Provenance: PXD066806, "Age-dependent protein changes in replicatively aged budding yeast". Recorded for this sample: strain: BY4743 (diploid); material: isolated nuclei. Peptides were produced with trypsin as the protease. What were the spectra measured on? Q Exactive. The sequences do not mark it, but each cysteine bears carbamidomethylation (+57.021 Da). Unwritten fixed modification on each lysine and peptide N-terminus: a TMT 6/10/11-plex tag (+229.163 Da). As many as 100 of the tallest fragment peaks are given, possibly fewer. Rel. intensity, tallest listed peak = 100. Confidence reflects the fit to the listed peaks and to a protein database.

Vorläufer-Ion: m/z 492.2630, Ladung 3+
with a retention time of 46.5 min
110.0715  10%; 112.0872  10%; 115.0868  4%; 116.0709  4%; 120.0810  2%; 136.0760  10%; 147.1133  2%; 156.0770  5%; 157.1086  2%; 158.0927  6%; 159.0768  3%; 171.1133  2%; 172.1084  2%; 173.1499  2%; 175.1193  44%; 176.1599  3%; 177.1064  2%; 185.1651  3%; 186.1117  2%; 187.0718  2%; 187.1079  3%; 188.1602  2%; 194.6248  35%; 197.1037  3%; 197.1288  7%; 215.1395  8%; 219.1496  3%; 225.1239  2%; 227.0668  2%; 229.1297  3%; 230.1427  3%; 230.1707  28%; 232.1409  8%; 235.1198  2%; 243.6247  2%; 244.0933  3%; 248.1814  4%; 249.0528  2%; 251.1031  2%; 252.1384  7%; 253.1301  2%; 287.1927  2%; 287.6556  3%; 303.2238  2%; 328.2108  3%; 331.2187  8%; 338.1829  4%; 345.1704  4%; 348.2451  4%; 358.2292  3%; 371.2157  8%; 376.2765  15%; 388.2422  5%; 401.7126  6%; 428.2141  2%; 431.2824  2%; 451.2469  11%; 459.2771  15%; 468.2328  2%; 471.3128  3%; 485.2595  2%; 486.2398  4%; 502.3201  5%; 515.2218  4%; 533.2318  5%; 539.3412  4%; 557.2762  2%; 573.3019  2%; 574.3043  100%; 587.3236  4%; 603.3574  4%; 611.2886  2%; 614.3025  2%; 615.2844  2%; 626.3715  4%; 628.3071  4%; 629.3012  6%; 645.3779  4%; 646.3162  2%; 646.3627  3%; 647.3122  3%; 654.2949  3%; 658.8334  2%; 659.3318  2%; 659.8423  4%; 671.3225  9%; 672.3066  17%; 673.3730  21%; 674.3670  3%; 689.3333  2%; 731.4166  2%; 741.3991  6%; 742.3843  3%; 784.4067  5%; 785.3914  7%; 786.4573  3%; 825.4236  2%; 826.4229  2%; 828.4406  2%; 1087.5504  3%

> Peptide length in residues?
Residue count: 11.

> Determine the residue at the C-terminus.
That is arginine (R).

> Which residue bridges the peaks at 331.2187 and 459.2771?
The two peaks differ by 128.0584; this matches glutamine (Q), residue mass 128.0586.

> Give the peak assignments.
175.1193,y1
388.2422,y3
194.6248,y3^2
252.1384,y4^2
689.3333,y6
345.1704,y6^2
401.7126,y7^2
451.2469,y8^2
331.2187,b1
459.2771,b2
574.3043,b3
673.3730,b4
786.4573,b5
1087.5504,b8
157.1086,y1-H2O
158.0927,y1-NH3
371.2157,y3-NH3
186.1117,y3-NH3^2
485.2595,y4-H2O
486.2398,y4-NH3
243.6247,y4-NH3^2
614.3025,y5-H2O
615.2844,y5-NH3
671.3225,y6-H2O
672.3066,y6-NH3
784.4067,y7-H2O
785.3914,y7-NH3
557.2762,b3-NH3
303.2238,a1
431.2824,a2
645.3779,a4
159.0768,int(GE-CO)
171.1133,int(LG)
187.0718,int(GE)
244.0933,int(QD)
112.0872,imm. R-NH3
230.1707,tag ion

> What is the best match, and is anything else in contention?
TQDVLGEN(deam)GRR - 99%

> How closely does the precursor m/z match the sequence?
Error -4.5 ppm vs. calculated m/z 492.2652.

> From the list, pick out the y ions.
y1, y3, y4, y6, y7 and y8.

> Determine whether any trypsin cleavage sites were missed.
1, C-terminal to R10.

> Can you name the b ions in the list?
b1, b2, b3, b4, b5 and b8.